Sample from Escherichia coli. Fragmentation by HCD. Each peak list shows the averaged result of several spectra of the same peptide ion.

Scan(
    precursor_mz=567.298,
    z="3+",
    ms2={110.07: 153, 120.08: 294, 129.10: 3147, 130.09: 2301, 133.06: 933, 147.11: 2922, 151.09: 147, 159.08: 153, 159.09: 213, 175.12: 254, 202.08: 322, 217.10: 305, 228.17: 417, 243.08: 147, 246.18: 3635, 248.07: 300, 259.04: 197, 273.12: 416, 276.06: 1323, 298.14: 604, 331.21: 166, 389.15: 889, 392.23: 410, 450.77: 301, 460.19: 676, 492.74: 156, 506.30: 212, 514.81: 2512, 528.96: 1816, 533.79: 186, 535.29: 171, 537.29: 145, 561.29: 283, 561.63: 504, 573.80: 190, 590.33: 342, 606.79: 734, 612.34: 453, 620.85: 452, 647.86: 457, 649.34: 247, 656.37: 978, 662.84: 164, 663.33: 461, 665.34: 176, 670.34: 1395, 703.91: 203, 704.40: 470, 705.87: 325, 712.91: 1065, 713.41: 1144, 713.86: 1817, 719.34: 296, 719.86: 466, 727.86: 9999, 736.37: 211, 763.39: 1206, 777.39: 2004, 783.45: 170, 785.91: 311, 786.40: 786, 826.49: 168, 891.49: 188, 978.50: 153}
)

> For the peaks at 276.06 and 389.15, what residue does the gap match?
The gap amounts to 113.09; the matching residue is leucine or isoleucine (L/I) at residue mass 113.08.

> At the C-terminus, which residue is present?
It is lysine (K).

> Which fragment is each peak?
y1-H2O = 129.10, y1-NH3 = 130.09, y1 = 147.11, y2-H2O = 228.17, y2 = 246.18, a2 = 248.07, b2 = 276.06, b3 = 389.15, b4 = 460.19, b8(2+) = 492.74, y8-NH3(2+) = 506.30, y8(2+) = 514.81, y13(3+) = 528.96, parent-H2O(3+) = 561.29, parent-NH3(3+) = 561.63, b10(2+) = 606.79, y10-NH3(2+) = 612.34, y10(2+) = 620.85, y11-NH3(2+) = 647.86, y11(2+) = 656.37, b11(2+) = 663.33, y12-H2O(2+) = 703.91, y12-NH3(2+) = 704.40, y12(2+) = 712.91, y12(2+) M+1 = 713.41, b12-NH3(2+) = 719.34, b12(2+) = 727.86, b13(2+) = 777.39

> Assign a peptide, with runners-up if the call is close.
#1 DC(cam)LAPDRRVEIEVK (99%)